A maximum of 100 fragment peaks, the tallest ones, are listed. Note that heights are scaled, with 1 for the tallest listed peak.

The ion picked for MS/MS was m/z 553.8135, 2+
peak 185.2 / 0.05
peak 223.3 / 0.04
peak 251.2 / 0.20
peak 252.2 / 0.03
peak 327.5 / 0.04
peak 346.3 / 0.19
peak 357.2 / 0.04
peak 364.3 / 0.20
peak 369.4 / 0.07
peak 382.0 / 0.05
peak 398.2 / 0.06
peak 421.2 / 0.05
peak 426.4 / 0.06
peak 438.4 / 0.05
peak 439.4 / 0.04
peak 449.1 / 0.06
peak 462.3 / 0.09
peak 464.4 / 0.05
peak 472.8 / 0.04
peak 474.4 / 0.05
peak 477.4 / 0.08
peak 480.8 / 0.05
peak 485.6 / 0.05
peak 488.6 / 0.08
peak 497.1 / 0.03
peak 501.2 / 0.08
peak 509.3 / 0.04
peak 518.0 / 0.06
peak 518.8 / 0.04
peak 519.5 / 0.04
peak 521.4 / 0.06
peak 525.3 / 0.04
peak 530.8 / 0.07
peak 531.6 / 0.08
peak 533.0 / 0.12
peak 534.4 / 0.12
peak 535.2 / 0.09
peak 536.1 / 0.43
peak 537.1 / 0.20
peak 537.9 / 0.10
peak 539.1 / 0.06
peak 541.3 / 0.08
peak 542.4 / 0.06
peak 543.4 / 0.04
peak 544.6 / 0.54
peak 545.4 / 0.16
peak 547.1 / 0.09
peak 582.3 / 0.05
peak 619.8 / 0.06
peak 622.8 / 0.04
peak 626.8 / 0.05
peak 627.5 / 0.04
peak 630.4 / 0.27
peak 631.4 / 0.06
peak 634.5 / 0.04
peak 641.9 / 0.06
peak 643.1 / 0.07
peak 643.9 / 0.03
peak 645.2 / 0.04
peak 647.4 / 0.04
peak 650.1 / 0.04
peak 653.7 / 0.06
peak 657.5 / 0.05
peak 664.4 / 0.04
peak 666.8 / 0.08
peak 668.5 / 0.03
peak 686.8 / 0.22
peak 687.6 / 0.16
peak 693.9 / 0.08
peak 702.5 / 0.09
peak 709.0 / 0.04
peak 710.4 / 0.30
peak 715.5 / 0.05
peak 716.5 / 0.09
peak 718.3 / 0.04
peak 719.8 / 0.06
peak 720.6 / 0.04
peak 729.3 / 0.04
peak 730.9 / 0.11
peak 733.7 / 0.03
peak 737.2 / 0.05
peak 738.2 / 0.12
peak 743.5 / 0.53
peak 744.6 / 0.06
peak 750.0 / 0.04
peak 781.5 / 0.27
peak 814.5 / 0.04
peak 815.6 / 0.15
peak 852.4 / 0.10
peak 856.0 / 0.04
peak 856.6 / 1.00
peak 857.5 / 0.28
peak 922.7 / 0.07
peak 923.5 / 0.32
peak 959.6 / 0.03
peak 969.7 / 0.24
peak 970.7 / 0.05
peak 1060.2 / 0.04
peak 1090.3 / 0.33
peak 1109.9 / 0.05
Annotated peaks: y1 +R[+10.0083] 185.2, y4 +SSD 474.4, y6 +GV 630.4, y7 +I 743.5, y8 +I 856.6, y9 +L 969.7, b2 +HL 251.2, b3 +I 364.3, b4 +I 477.4, b5 +G 534.4, b7 +VS 720.6, b9 +SD 922.7, y3-H2O 369.4, b3-H2O 346.3, b7-H2O 702.5, a2 223.3, parent-H2O(2+) 544.6, y6 iso1 631.4, y7 iso1 744.6, y8 iso1 857.5, y9 iso1 970.7
Sequence: HLIIGVSSDR[+10.0083]
ID confidence: near certain, 99%
Precursor error: +0.5 ppm
Share of listed intensity explained: 40%
Cleavages seen: 8 of 9
Species: Mus musculus
Residues whose order the peaks leave open: S8-D9

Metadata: The biological source of the sample is Mus musculus. Streptavidin-aptamer tagged RNA bait on streptavidin beads, incubated with SILAC MIN6 lysate (heavy: Pax6os1; light: Slc16a1 3' UTR control), biotin elution; Orbitrap Fusion LC-MS/MS. Recorded for this sample: strain: MIN6; material: cell lysate; treatment: RNA pull-down; bait: Pax6os1 (heavy) mixed with Slc16a1 3' UTR control (light). Protein cleavage by trypsin. Setup: Orbitrap Fusion, CID. The fragment scans are low resolution (about ±0.5 m/z).